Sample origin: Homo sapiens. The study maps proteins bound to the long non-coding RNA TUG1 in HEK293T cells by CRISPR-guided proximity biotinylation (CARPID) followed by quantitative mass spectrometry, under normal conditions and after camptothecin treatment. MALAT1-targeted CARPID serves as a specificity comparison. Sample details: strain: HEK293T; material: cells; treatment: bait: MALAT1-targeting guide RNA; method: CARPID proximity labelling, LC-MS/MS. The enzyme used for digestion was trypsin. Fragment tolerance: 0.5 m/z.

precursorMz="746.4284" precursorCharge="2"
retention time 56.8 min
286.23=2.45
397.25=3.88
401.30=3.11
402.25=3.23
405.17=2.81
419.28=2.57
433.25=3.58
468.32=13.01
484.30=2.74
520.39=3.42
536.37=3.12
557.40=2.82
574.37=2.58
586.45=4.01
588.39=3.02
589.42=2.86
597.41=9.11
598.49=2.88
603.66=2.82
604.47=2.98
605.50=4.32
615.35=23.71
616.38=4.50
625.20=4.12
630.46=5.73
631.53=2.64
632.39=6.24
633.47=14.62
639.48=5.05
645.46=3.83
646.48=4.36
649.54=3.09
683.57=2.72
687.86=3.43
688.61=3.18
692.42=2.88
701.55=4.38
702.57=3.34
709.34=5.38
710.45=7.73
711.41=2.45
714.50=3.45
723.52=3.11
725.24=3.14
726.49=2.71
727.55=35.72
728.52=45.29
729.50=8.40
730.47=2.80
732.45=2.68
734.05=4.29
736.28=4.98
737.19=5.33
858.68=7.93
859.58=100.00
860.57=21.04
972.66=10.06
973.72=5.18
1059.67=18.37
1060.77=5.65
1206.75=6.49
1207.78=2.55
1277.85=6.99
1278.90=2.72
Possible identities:
1. TLAFSIPILM(+15.99)Q(+0.98)LK | 0.90
Formula: C70H118N14O19S
Monoisotopic mass: 1490.8418 Da
Share of listed intensity explained: 50%
Bond coverage: 8 of 12
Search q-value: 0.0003
Protein: Probable ATP-dependent RNA helicase DDX52 (DDX52, Q9Y2R4)
Residues: 216-228
Organism: Homo sapiens
Neutral mass: 1490.842 Da
Order not fixed by the main ion series: T1-L2, M10-K13
Peak identities: y4 = 536.37 | y5 = 649.54 | y7 = 859.58 | y8 = 972.66 | y9 = 1059.67 | y10 = 1206.75 | y11 = 1277.85 | y11++ = 639.48 | b3 = 286.23 | b4 = 433.25 | b5 = 520.39 | b6 = 633.47 | b7 = 730.47 | y5-NH3 = 632.39 | b6-H2O = 615.35 | b6-H2O isotope = 616.38 | y7 isotope = 860.57 | y8 isotope = 973.72 | y9 isotope = 1060.77 | y10 isotope = 1207.78 | y11 isotope = 1278.90